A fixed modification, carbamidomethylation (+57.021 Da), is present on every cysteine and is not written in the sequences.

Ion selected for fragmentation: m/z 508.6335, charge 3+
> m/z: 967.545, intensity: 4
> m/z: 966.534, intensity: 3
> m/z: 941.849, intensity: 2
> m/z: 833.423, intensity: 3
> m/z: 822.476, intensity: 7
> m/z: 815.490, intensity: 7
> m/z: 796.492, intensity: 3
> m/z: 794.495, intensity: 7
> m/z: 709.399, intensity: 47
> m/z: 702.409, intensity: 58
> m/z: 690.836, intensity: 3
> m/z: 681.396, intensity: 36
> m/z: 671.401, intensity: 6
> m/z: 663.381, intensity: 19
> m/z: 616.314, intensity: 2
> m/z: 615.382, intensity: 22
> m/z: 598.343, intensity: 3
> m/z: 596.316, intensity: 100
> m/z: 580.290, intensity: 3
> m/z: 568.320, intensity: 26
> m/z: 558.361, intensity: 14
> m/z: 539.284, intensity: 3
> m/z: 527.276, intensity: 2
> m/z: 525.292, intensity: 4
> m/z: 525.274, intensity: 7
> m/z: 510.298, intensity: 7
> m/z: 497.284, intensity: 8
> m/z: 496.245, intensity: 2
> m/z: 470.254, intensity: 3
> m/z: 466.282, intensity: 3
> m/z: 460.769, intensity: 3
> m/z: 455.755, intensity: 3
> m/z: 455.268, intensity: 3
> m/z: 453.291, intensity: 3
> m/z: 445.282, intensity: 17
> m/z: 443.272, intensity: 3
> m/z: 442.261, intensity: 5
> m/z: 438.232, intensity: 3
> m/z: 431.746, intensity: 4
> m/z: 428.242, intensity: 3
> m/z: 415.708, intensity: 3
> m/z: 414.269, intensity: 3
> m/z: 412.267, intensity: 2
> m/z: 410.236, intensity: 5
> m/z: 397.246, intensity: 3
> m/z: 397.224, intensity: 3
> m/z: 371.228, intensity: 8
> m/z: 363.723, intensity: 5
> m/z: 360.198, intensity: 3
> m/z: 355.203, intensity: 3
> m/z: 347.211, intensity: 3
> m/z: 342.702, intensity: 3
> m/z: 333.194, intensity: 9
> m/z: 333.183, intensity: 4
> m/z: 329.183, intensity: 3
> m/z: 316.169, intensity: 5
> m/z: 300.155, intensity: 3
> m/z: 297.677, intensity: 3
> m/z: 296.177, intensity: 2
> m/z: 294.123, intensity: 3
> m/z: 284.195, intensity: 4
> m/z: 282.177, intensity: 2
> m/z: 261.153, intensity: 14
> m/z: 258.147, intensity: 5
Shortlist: {"DGRPVALISGLLANK": "firm"}
PTMs: none
Elemental formula: C67H118N20O20
Calculated monoisotopic mass: 1522.8831 Da
Precursor mass error: -2.9 ppm
Intensity explained: 63%
Backbone bonds with an ion: 8 of 14
Taxon: Caulobacter vibrioides
Order not shown by the fragments: D1-V5, L12-A13, N14-K15
What each peak is: 261.153 = y2, 445.282 = y4, 558.361 = y5, 615.382 = y6, 702.409 = y7, 815.490 = y8, 525.274 = b5, 596.316 = b6, 709.399 = b7, 355.203 = b7++, 822.476 = b8, 455.268 = b9++, 966.534 = b10, 342.702 = y7-H2O++, 497.284 = a5, 568.320 = a6, 284.195 = internal VAL, 371.228 = internal LISG, 967.545 = b10 iso1

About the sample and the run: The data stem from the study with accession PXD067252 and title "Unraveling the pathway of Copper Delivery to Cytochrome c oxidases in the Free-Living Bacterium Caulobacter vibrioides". Species: Caulobacter vibrioides NA1000. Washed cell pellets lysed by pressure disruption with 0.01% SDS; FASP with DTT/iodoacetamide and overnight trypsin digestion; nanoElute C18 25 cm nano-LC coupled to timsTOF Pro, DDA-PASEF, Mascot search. Recorded for this sample: strain: NA1000; material: whole cells. Protease for the digest: trypsin. Acquired on timsTOF Pro.